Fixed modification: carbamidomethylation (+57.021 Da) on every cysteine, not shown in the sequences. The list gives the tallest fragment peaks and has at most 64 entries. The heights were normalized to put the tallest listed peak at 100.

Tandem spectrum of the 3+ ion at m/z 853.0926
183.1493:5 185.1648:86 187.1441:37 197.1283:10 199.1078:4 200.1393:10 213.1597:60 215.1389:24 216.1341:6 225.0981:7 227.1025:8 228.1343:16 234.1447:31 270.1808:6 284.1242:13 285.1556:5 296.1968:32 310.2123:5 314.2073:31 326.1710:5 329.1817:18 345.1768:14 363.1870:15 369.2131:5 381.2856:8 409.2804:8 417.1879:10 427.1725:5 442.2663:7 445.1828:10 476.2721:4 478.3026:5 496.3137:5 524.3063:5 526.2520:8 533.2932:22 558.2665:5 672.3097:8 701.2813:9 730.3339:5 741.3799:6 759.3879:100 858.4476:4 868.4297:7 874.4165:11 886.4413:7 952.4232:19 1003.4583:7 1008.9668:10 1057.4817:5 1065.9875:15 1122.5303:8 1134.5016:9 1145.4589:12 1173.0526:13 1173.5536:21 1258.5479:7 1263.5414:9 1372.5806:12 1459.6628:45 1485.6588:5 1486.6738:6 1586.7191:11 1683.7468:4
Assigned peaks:
185.1648 a(2)
187.1441 internal-LT-CO
197.1283 internal-PV
199.1078 internal-PE-CO
200.1393 internal-LN-CO
213.1597 b(2)
215.1389 internal-LT
216.1341 y(2)-H2O
225.0981 internal-SH
227.1025 internal-PE
228.1343 internal-LN
234.1447 y(2)
284.1242 internal-PEG
285.1556 internal-NLG
296.1968 b(3)-H2O
314.2073 b(3)
326.1710 internal-PVE
329.1817 internal-TLN
345.1768 y(3)-H2O
363.1870 y(3)
409.2804 b(4)-H2O
442.2663 internal-LTLN
445.1828 internal-GYSH
476.2721 y(4)
524.3063 b(5)-NH3
526.2520 internal-PEGLE
533.2932 y(5)
701.2813 internal-PVEMED
730.3339 y(13)²⁺
741.3799 y(7)-H2O
759.3879 y(7)
874.4165 y(8)
952.4232 y(17)²⁺
1003.4583 y(9)
1008.9668 y(18)²⁺
1057.4817 y(19)-NH3²⁺
1065.9875 y(19)²⁺
1122.5303 y(20)²⁺
1134.5016 y(10)
1173.0526 y(21)²⁺
1173.5536 y(21)²⁺ iso1
1263.5414 y(11)
1459.6628 y(13)
1683.7468 y(15)
Putative peptide: VLTLNLGYSHPVEMEDPEGLESK
Confidence in the match: 99%
Measured neutral mass: 2556.256 Da; Order taken from the database: V1-L2, G7-Y8, S9-H10, P11-V12, P17-E18, S22-K23

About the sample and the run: Source species: Roseburia intestinalis L1-82. The sample: strain: L1-82; genome: PRJNA30005; medium: YCFA with 0.5% acetylated galactoglucomannan; time: mid-exponential phase. The digestion used trypsin. Acquisition: HCD on Q Exactive.